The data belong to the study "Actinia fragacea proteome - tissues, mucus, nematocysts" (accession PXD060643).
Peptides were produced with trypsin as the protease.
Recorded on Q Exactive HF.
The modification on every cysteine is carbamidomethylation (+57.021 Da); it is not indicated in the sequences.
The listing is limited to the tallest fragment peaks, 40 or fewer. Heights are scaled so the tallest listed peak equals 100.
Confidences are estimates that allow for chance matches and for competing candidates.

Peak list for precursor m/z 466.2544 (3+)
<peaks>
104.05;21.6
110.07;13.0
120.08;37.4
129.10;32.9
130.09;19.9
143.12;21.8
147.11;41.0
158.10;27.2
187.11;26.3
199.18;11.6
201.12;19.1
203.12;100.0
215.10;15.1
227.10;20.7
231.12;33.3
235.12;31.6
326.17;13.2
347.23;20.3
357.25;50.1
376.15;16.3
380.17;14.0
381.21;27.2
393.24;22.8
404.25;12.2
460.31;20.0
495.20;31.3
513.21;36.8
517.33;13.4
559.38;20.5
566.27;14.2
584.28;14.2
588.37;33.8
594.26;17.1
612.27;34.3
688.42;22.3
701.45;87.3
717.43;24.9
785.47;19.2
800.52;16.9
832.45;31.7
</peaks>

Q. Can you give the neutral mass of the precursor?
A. Computed: 1395.741 Da. Method: (m/z − 1.00728) × 3.

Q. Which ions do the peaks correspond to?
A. y1 +K at 147.11, y3 +SL at 347.23, y4 +I at 460.31, y5 +V at 559.38, y6 +E at 688.42, y7 +P at 785.47, y7²⁺ at 393.24, b2 +HP at 235.12, b4 +YD at 513.21, b5 +V at 612.27, y1-H2O at 129.10, y1-NH3 at 130.09, b3-H2O at 380.17, b4-H2O at 495.20, b5-H2O at 594.26, a5 at 584.28, int VPE at 326.17, int PYD at 376.15, Imm-H at 110.07

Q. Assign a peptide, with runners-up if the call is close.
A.
1. HPYDVPEVISLK 99%

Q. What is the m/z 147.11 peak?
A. m/z 147.11 is labelled y1, which refers to the last residue (K), charge 1+.

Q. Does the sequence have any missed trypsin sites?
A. The peptide contains none.